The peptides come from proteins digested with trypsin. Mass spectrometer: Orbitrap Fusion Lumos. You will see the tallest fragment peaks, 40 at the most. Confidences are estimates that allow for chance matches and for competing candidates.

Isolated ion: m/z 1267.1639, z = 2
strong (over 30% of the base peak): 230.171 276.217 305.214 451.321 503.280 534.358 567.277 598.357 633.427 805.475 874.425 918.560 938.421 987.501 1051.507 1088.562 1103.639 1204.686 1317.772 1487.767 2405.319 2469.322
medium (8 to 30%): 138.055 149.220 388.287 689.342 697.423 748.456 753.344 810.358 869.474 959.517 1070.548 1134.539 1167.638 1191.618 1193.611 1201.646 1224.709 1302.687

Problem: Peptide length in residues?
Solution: 18 residues long.

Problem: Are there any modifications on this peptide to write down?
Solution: Yes - a TMTpro tag on the N-terminus, oxidation on M1, oxidation on M17 and a TMTpro tag on K18.

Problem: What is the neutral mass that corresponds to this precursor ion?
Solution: The value is 2532.313 Da, the product of (m/z − 1.00728) and 2.

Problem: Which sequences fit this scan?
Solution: (+304.21)-M(+15.99)DGEGQLTLTGQLGDVM(+15.99)K(+304.21)
P(correct): 0.99
Other candidates: n/a

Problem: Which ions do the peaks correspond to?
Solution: y1 = 451.321; y2 = 598.357; y3 = 697.423; y5 = 869.474; y8 = 1167.638; b2 = 567.277; b4 = 753.344; b5 = 810.358; b6 = 938.421; b7 = 1051.507; y2-CH4SO = 534.358; y3-CH4SO = 633.427; y4-CH4SO = 748.456; y5-CH4SO = 805.475; y6-CH4SO = 918.560; y8-CH4SO = 1103.639; y9-CH4SO = 1204.686; y10-CH4SO = 1317.772; b2-CH4SO = 503.280; b4-CH4SO = 689.342; b6-CH4SO = 874.425; b8-CH4SO = 1088.562; b8-H2O = 1134.539; b9-CH4SO = 1201.646; b10-CH4SO = 1302.687; b12-CH4SO = 1487.767; whole tag = 305.214

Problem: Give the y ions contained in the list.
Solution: y1, y2, y3, y5 and y8.

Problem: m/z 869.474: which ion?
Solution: m/z 869.474 represents y5, namely the last 5 residues (GDVMK), charge 1+.

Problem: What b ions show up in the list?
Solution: b2, b4, b5, b6 and b7.